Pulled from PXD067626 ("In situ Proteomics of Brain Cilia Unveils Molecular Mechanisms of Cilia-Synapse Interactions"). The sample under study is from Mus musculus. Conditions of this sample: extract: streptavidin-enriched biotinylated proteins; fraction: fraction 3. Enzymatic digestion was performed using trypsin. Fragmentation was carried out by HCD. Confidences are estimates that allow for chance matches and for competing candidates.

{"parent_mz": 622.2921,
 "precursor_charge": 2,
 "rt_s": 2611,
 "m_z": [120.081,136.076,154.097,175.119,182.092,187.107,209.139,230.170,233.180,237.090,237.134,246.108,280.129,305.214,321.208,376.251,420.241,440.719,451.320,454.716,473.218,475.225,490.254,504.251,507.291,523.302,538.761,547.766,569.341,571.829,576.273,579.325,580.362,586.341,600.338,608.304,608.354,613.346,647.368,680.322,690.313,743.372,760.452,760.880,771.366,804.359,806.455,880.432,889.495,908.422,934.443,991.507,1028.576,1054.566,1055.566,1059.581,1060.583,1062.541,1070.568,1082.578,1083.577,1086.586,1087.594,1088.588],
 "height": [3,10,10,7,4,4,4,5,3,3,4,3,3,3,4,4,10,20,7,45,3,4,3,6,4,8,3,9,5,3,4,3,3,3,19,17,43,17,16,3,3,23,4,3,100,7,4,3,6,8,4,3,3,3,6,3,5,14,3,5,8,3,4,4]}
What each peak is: 237.090 = y2; 473.218 = y4; 420.241 = b1; 608.304 = b3; 771.366 = b4; 908.422 = b5; 454.716 = b5^2; 504.251 = b6^2; 547.766 = b7^2; 538.761 = b7-H2O^2; 743.372 = a4; 880.432 = a5; 136.076 = Imm-Y; 305.214 = tag ion
Top candidate: [TMTpro]-DMGYHVSM
Probability correct: 95%
Chemical formula: C47[13C]7H83N11[15N]2O16S2; Theoretical neutral mass: 1242.5698 Da; Mass error: -0.1 ppm; Share of listed intensity explained: 43%; Backbone bonds with an ion: 6 of 7; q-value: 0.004; Protein's organism: Mus musculus; Neutral mass: 1242.570 Da; Stretches of unproven order: M2-G3